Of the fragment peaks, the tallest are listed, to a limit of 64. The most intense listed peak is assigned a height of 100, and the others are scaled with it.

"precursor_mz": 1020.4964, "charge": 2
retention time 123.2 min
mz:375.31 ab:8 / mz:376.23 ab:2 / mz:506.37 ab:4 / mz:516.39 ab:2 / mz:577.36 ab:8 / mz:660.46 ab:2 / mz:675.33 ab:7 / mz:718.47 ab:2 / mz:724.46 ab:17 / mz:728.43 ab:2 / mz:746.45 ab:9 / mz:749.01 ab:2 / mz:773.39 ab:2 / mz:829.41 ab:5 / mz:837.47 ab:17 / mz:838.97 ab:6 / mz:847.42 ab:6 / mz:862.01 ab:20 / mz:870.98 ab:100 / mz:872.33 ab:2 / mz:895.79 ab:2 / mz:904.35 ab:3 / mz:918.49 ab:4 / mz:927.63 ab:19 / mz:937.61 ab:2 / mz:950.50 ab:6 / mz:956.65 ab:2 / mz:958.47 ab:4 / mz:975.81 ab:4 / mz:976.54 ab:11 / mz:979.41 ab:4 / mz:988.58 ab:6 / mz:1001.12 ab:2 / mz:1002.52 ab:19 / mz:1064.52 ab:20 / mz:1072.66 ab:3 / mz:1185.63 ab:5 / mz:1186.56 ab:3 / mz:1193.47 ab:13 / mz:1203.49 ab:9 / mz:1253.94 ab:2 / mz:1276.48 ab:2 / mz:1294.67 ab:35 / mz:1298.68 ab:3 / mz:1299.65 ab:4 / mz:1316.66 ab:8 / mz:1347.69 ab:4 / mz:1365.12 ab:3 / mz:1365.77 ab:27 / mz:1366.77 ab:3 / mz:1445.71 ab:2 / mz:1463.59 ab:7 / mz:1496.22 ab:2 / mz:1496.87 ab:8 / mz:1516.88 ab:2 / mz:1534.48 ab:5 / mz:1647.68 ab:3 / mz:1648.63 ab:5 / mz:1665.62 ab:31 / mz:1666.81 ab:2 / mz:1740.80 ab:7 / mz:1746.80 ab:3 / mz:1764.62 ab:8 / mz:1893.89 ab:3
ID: GELPFMATENIIM[+15.9949]AMVEK
Match confidence: very strong, 99%
Calculated monoisotopic mass: 2038.9778 Da | Cleavages seen: 14 of 17 | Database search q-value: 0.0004 | Protein: Adenylosuccinate lyase (ADE13, Q05911) | Protein's organism: Saccharomyces cerevisiae | Measured neutral mass: 2038.978 Da | Order taken from the database: G1-E2, P4-F5, V16-E17
Fragment matches: y3+ at 375.31, y3+ M+1 at 376.23, y4+ at 506.37, a5+ at 516.39, y5+ at 577.36, b6+ at 675.33, a7+ at 718.47, y6+ at 724.46, b7-H2O+ at 728.43, b7+ at 746.45, y13++ at 749.01, b8-H2O+ at 829.41, y7+ at 837.47, b8+ at 847.42, y15-H2O++ at 862.01, y15++ at 870.98, y16++ at 927.63, y8+ at 950.50, b9-H2O+ at 958.47, b9+ at 976.54, y9+ at 1064.52, b10-H2O+ at 1072.66, b11-H2O+ at 1185.63, y10+ at 1193.47, b11+ at 1203.49, y11+ at 1294.67, b12-H2O+ at 1298.68, b12-NH3+ at 1299.65, b12+ at 1316.66, y12-H2O+ at 1347.69, y12+ at 1365.77, y12+ M+1 at 1366.77, b13-H2O+ at 1445.71, b13+ at 1463.59, y13+ at 1496.87, b14-H2O+ at 1516.88, b15-H2O+ at 1647.68, b15-NH3+ at 1648.63, b15+ at 1665.62, b15+ M+1 at 1666.81, y15+ at 1740.80, b16-H2O+ at 1746.80, b17+ at 1893.89

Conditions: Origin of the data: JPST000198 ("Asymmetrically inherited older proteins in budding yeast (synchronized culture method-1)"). Organism(s): Saccharomyces cerevisiae. The sample: material: mother cells; treatment: alpha-factor synchronization; time: one cell cycle after G1 release; fraction: fraction 3. Cleavage enzyme: trypsin. The data come from LTQ Orbitrap. The fragment scans are low resolution (about ±0.5 m/z).